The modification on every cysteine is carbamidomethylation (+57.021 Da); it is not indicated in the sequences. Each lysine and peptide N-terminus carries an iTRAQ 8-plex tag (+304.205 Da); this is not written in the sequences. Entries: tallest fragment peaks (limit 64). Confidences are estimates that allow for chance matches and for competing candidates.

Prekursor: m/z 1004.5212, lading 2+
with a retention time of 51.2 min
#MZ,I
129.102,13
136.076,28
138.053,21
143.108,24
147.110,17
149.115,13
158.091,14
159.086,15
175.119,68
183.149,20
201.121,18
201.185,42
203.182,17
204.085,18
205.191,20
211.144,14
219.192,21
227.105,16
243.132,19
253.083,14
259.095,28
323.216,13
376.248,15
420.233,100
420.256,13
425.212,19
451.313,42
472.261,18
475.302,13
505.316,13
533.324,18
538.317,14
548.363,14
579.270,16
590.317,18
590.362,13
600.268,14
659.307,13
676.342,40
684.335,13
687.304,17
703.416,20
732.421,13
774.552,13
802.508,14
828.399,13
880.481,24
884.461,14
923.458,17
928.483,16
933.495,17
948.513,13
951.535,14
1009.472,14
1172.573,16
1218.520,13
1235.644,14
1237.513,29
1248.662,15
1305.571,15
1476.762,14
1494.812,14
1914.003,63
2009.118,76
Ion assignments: 136.076 -> imm. Y, 158.091 -> y1-NH3, 175.119 -> y1, 420.233 -> b1, 505.316 -> a2, 533.324 -> b2, 600.268 -> y4, 687.304 -> y5, 703.416 -> b4, 802.508 -> b5
Likeliest peptide: DLGLVENYISFYDR [99%]
Mods: only the fixed ones
Theoretical neutral mass: 2007.0256 Da
Precursor error: +1.1 ppm
Cleavages seen: 7 of 13
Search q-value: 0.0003
Source protein: RZ-type domain-containing protein (ZNFX1, A0ABI7ZJF0)
Protein positions: 1698-1711
Order not fixed by the main ion series: G3-L4, E6-I9, F11-D13

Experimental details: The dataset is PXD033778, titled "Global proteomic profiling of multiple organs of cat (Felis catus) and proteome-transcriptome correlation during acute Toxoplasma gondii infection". Species: Felis catus. Sample conditions: time: 7 days post-infection. The sample was digested using trypsin. The measurements were made on TripleTOF 5600.